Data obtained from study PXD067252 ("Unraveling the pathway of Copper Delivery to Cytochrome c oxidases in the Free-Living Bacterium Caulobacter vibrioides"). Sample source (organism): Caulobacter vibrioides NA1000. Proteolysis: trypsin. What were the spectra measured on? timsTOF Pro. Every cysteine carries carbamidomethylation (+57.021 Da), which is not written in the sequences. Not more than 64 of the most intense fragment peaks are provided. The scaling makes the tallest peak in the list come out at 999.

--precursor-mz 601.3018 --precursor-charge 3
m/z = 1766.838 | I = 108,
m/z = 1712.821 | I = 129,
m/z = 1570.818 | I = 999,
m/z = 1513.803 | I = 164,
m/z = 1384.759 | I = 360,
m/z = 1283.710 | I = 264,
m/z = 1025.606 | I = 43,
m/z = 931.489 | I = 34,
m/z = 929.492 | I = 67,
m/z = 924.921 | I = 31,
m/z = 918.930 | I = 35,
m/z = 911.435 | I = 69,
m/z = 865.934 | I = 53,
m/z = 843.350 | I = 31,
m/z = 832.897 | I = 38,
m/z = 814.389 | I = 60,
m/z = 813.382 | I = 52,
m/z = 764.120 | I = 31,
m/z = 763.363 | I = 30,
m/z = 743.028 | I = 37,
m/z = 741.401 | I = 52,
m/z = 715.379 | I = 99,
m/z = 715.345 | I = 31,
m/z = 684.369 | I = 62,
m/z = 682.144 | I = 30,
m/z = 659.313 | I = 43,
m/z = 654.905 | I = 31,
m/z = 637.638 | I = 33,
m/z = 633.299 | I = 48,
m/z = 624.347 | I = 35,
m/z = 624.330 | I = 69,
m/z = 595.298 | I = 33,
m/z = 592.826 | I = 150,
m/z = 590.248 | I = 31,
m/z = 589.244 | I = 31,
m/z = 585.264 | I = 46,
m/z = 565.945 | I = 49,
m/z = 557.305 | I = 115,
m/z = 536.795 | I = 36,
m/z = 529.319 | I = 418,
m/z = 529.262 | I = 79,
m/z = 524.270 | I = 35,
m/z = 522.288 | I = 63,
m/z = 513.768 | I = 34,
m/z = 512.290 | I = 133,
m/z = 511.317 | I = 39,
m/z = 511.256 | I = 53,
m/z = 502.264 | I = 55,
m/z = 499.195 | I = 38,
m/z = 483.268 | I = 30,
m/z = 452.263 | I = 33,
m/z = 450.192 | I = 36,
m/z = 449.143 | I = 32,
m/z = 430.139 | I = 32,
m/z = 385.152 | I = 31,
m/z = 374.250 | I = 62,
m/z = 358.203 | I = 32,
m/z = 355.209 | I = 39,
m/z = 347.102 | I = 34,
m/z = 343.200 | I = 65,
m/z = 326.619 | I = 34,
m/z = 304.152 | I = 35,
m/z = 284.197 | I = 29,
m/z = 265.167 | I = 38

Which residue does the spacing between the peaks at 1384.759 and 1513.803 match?
Taking the difference yields 129.044, in agreement with glutamate (E), residue mass 129.043.

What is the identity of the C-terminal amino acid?
Residue: arginine (R).

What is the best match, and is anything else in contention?
ACGETVAAIVDADPTRR (high)

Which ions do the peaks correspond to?
265.167 = y4++; 284.197 = internal AIV; 343.200 = internal TVAA; 347.102 = internal CGE; 355.209 = internal PTR; 358.203 = y6++; 511.317 = y4-H2O; 512.290 = y4-NH3; 529.319 = y4; 557.305 = y10++; 592.826 = y11++; 595.298 = precursor-H2O+++; 684.369 = y13-NH3++; 715.379 = y6; 813.382 = y7-NH3; 814.389 = b16++; 865.934 = y16++; 929.492 = y8; 1283.710 = y12; 1384.759 = y13; 1513.803 = y14; 1570.818 = y15; 1712.821 = y16-H2O